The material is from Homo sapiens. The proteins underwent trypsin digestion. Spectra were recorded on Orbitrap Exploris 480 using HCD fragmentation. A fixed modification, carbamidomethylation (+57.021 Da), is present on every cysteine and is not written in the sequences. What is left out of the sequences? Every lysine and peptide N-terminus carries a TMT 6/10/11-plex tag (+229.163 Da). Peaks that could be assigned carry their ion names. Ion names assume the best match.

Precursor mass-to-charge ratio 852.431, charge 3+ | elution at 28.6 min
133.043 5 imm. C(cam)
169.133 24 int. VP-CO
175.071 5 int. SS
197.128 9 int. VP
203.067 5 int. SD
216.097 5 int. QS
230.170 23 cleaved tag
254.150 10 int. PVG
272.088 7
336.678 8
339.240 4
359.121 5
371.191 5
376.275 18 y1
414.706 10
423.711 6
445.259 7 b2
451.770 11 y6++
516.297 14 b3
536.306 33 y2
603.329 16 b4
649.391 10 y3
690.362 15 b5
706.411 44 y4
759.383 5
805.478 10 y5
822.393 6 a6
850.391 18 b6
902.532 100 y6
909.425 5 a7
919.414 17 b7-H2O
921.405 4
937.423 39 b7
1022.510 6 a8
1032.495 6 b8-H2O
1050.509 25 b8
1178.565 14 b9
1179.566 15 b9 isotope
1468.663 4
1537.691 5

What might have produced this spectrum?
SQASSCSLQSSDSVPVGLCK - very high

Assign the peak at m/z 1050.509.
mz=1050.509; ion=b8; description=the first 8 residues (SQASSCSL), charge 1+